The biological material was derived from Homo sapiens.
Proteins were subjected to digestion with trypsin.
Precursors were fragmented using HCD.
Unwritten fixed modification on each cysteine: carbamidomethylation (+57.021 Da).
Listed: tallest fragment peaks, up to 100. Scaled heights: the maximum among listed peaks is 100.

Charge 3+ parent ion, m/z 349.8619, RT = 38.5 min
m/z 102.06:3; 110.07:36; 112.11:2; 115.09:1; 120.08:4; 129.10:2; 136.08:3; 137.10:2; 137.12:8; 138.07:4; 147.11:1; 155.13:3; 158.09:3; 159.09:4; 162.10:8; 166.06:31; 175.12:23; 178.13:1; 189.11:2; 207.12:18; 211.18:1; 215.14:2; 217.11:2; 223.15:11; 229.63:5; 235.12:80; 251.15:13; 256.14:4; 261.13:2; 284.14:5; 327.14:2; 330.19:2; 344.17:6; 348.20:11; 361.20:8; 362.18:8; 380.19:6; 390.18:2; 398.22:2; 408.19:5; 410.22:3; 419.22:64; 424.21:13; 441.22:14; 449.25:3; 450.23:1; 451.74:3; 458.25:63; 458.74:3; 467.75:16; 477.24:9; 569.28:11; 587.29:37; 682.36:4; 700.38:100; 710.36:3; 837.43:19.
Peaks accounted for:
y5 700.38
int. PH 235.12
y6(2+) 419.22
y3 458.25
y4 587.29
imm(H) 110.07
y1 175.12
y6 837.43
int. PH-CO 207.12
y7(2+) 467.75
y3-NH3 441.22
int. HL 251.15
int. HL-CO 223.15
b3 348.20
y4-H2O 569.28
int. PHLE 477.24
int. HLE-H2O 362.18
y2 361.20
y2-NH3 344.17
int. HLE 380.19
int. PW 284.14
y3(2+) 229.63
imm(W) 159.09
y5-H2O 682.36
int. PW-CO 256.14
imm(E) 102.06
y1-NH3 158.09
y7-H2O(2+) 458.74
y6-H2O(2+) 410.22
b3-H2O 330.19
Possible identities: {"IPHLEPWR": "99%"}
Modifications: none
Molecular formula: C50H74N14O11
Monoisotopic mass: 1046.5661 Da
Precursor error: -2.2 ppm
Bonds covered: 7 of 7
From protein: Separin (ESPL1, Q14674)
Position in protein: 1258-1265
Order taken from the database: none